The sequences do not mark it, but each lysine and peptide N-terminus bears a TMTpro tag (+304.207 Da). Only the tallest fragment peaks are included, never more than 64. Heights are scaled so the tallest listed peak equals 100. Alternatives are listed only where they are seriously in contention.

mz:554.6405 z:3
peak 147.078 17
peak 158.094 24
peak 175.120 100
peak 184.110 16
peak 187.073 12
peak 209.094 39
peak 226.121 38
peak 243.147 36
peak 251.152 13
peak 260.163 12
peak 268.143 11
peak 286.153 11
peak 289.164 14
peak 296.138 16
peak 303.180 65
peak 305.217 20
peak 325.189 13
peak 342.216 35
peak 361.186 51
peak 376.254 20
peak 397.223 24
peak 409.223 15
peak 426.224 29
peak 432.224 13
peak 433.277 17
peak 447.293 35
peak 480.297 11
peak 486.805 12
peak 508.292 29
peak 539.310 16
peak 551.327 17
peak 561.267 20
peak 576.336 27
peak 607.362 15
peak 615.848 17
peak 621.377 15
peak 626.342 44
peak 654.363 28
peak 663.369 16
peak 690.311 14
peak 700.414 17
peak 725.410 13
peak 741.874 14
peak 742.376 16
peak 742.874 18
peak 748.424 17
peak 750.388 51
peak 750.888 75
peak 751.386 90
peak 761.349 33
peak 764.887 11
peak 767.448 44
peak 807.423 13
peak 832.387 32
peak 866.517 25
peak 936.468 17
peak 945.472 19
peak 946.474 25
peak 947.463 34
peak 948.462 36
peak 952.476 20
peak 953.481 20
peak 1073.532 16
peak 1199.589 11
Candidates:
1) QRQLAAEEEQR (secure)
Elemental formula: C62[13C]7H117N21[15N]2O24
Calculated mass: 1660.8817 Da
Mass error: +10.8 ppm
From protein: Plectin (Plec, Q9QXS1)
Residues: 2117-2127
Organism: Mus musculus
Fragment assignments:
peak 147.078 17 n/a
peak 158.094 24 y1-NH3
peak 175.120 100 y1
peak 184.110 16 n/a
peak 187.073 12 n/a
peak 209.094 39 n/a
peak 226.121 38 n/a
peak 243.147 36 n/a
peak 251.152 13 n/a
peak 260.163 12 n/a
peak 268.143 11 n/a
peak 286.153 11 y2-NH3
peak 289.164 14 n/a
peak 296.138 16 n/a
peak 303.180 65 y2
peak 305.217 20 intact tag
peak 325.189 13 n/a
peak 342.216 35 n/a
peak 361.186 51 n/a
peak 376.254 20 n/a
peak 397.223 24 n/a
peak 409.223 15 n/a
peak 426.224 29 n/a
peak 432.224 13 y3
peak 433.277 17 b1
peak 447.293 35 n/a
peak 480.297 11 n/a
peak 486.805 12 b6^2+
peak 508.292 29 n/a
peak 539.310 16 n/a
peak 551.327 17 b7^2+
peak 561.267 20 y4
peak 576.336 27 n/a
peak 607.362 15 n/a
peak 615.848 17 b8^2+
peak 621.377 15 n/a
peak 626.342 44 n/a
peak 654.363 28 n/a
peak 663.369 16 n/a
peak 690.311 14 y5
peak 700.414 17 b3-NH3
peak 725.410 13 n/a
peak 741.874 14 n/a
peak 742.376 16 n/a
peak 742.874 18 n/a
peak 748.424 17 n/a
peak 750.388 51 n/a
peak 750.888 75 n/a
peak 751.386 90 n/a
peak 761.349 33 y6
peak 764.887 11 n/a
peak 767.448 44 n/a
peak 807.423 13 n/a
peak 832.387 32 y7
peak 866.517 25 n/a
peak 936.468 17 n/a
peak 945.472 19 y8
peak 946.474 25 n/a
peak 947.463 34 n/a
peak 948.462 36 n/a
peak 952.476 20 n/a
peak 953.481 20 n/a
peak 1073.532 16 y9
peak 1199.589 11 n/a

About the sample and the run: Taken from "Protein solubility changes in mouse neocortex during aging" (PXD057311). Sample source (organism): Mus musculus. Neocortex tissue fractions run on short gels, in-gel trypsin digestion, TMT 18-plex labelling, pooling, basic pH reverse phase fractionation, nano C18 LC-MS/MS (90 min gradient) in data-dependent HCD mode on an Orbitrap. Protease: trypsin. The mass spectrometer used was Orbitrap Exploris 480, with HCD as the fragmentation method.